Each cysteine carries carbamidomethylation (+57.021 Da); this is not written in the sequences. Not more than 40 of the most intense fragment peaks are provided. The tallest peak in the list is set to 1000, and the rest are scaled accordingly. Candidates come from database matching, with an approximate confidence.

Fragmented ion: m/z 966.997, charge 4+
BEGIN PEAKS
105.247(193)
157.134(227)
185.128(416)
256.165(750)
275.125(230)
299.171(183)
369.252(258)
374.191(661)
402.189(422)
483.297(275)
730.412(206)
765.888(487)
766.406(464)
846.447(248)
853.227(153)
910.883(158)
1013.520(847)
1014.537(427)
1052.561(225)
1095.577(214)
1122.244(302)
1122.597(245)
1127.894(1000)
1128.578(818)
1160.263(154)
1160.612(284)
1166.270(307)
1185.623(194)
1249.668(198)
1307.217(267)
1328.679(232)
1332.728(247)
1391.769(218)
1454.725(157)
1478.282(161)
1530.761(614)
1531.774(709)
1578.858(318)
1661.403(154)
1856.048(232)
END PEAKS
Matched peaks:
| m/z | ion |
|---|---|
| 157.13 | a2 |
| 185.13 | b2 |
| 256.17 | b3 |
| 299.17 | int. ALN |
| 369.25 | b4 |
| 483.30 | b5 |
| 846.45 | b24^3+ |
| 1013.52 | y9 |
Best candidate: LAALNPESN(+0.98)TAGLDIFAKFSAYIKNSNPALNDNLEK (20%) / LAALNPESNTAGLDIFAKFSAYIKNSN(+0.98)PALNDNLEK (15%) / LAALNPESNTAGLDIFAKFSAYIKN(+0.98)SNPALNDNLEK (15%) / LAALNPESNTAGLDIFAKFSAYIKNSNPALNDNLEK picked at isotope +1 (5%) / something else (45%)

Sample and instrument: The sample is from Homo sapiens. Protease: trypsin. Fragmentation type: HCD.